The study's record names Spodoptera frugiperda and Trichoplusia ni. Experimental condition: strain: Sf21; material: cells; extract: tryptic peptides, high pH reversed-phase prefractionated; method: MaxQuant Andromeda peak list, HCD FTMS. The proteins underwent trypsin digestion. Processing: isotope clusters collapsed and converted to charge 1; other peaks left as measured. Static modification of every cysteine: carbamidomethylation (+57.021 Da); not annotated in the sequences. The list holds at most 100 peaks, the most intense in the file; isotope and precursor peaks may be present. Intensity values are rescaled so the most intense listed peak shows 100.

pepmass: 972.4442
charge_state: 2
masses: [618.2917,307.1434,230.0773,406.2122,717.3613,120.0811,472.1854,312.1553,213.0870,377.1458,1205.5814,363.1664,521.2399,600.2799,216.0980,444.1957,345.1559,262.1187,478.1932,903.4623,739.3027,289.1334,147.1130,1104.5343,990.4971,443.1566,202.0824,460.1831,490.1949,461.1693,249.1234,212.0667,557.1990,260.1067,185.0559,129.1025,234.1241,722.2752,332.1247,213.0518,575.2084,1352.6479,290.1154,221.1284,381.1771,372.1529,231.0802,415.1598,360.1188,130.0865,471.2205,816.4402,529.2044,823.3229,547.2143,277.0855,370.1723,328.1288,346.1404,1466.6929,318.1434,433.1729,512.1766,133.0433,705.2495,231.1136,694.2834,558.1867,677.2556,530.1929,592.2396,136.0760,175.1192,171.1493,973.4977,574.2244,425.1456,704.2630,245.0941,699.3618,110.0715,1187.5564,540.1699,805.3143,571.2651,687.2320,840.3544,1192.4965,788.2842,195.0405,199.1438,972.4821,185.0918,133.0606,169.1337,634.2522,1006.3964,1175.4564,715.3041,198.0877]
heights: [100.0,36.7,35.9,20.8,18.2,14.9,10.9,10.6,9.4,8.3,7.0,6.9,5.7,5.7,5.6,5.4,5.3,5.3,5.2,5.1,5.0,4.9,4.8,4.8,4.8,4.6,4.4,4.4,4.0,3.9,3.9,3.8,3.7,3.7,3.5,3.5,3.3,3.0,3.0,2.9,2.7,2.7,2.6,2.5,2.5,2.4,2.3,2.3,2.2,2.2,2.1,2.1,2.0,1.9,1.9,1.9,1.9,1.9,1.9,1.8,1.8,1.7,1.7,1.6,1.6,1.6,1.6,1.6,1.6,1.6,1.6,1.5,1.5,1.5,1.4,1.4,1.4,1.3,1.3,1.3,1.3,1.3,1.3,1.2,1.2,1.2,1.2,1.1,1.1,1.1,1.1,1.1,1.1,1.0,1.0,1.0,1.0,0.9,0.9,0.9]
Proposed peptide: DNFTNFTNSSVVPDVCK - firm
Chemical formula: C83H126N22O30S | Calculated monoisotopic mass: 1942.8731 Da | Error: +0.4 ppm | Matched intensity: 82% | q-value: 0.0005 | Neutral mass: 1942.874 Da | Order not shown by the fragments: D1-N2, S10-V11
Ions assigned: y1 (147.1130), y2 (307.1434), y3 (406.2122), y4 (521.2399), y5 (618.2917), y6 (717.3613), y8 (903.4623), y9 (990.4971), y10 (1104.5343), y11 (1205.5814), y12 (1352.6479), y13 (1466.6929), b2 (230.0773), b3 (377.1458), b4 (478.1932), b5 (592.2396), b6 (739.3027), b7 (840.3544), y1-H2O (129.1025), y1-NH3 (130.0865), y2-H2O (289.1334), y2-NH3 (290.1154), y5-H2O (600.2799), b2-H2O (212.0667), b2-NH3 (213.0518), b3-NH3 (360.1188), b4-H2O (460.1831), b4-NH3 (461.1693), b5-H2O (574.2244), b5-NH3 (575.2084), b6-NH3 (722.2752), b7-NH3 (823.3229), a2 (202.0824), internal VV-CO (171.1493), internal PD-CO (185.0918), internal TN-H2O (198.0877), internal VV (199.1438), internal PD (213.0870), internal TN (216.0980), internal FT-CO (221.1284), internal FT-H2O (231.1136), internal NF-CO (234.1241), internal FT (249.1234), internal VC (260.1067), internal NF (262.1187), internal VPD (312.1553), internal NFT-H2O (345.1559), internal NFT (363.1664), internal PDVC (472.1854), immonium F (120.0811), immonium C(cam) (133.0433), b2 M+1 (231.0802)